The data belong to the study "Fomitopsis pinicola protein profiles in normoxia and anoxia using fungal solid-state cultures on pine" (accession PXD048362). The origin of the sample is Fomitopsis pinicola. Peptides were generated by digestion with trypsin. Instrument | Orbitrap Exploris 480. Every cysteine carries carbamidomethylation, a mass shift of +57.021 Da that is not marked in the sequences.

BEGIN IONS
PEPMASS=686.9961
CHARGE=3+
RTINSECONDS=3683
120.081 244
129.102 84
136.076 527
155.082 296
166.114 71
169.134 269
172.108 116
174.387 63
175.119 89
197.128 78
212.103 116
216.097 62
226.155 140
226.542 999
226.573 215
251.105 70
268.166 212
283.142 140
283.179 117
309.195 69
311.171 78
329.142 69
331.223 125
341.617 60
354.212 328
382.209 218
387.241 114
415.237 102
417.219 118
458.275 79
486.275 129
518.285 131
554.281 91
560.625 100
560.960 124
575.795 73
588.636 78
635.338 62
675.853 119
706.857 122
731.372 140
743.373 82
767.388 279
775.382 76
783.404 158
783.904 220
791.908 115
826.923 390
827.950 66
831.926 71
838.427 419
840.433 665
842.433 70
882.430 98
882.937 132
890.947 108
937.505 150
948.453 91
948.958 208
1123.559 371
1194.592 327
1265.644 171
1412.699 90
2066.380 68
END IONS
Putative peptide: YDQSSQSIDVTLFEDRR (confident)
Formula: C87H135N25O33
Calculated monoisotopic mass: 2057.9654 Da
Precursor mass error: +0.5 ppm
Intensity explained: 26%
Backbone bonds with an ion: 9 of 16
Source protein: Fatty acid synthase subunit alpha (FOMPIDRAFT_96274, S8EEG1)
Protein positions: 1223-1239
Measured neutral mass: 2057.966 Da
Residues the ladder does not order: S5-Q6, S7-I8, V10-D15
Marked peaks: y1 (175.119) | y2 (331.223) | y2 2+ (166.114) | y8 2+ (518.285) | y9 2+ (575.795) | y11 2+ (675.853) | y13 2+ (783.404) | y14 2+ (826.923) | y15 2+ (890.947) | y16 2+ (948.453) | y12-NH3 2+ (731.372) | y15-NH3 2+ (882.430) | a2 (251.105) | immonium F (120.081) | immonium Y (136.076) | y13 2+ M+1 (783.904) | y15-NH3 2+ M+1 (882.937)
Another precursor seems to contribute: AGGPVPGLFAAGEVAGGVHGANR (3+, m/z 687.69): b4 (283.142) | b5 (382.209) | y4 (417.219) | y5 (554.281) | y8 (767.388) | y9 (838.427) | y10 (937.505) | y12 (1123.559) | y14 (1265.644) | y15 (1412.699)